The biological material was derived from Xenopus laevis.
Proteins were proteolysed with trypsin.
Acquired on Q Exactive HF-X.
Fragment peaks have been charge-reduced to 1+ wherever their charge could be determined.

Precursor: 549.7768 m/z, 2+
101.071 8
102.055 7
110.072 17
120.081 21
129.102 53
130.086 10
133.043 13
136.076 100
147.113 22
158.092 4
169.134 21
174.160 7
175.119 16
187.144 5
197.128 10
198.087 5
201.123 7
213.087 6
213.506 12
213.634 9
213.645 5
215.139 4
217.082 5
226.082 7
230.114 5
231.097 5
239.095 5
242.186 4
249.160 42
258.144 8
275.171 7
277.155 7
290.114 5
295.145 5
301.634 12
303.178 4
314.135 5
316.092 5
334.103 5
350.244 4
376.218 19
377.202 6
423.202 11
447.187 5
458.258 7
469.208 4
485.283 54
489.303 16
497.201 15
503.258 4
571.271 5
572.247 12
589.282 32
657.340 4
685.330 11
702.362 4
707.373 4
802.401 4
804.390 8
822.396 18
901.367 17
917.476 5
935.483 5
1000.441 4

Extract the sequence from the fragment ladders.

The precursor at m/z 549.7768 with charge 2+ has a neutral mass of 1097.539 Da.

Start at 19.018 (water plus a proton) and follow the y series from the C-terminus:
y1 147.113: +128.095 = K
y2 275.171: +128.058 = Q
y3 376.218: +101.047 = T
y4 489.303: +113.085 = L/I
y? 707.373: +218.070 = a gap consistent with A + M(+15.99), or M + S
y? 822.396: +115.023 = D
y? 935.483: +113.087 = L/I
Final y -> MH+: 163.06 = Y

Combined: YLD(218.070 Da)LTQK. These steps give only the mass of each gap. I and L are not distinguished.

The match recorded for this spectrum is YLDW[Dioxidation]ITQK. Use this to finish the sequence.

W[Dioxidation] accounts for the 218.070 gap (calc. 218.069).
Calculated mass 1097.539 Da; observed 1097.539 Da.

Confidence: very likely, 90%
Ions assigned: imm(Q) (101.07); y1-H2O (129.10); y1-NH3 (130.09); imm(Y) (136.08); y1 (147.11); a2 (249.16); y2-NH3 (258.14); y2 (275.17); b2 (277.16); y3 (376.22); int. LDW[Dioxidation] (447.19); y4 (489.30); y5 (707.37); y6-H2O (804.39); y6 (822.40); y7-H2O (917.48); y7 (935.48)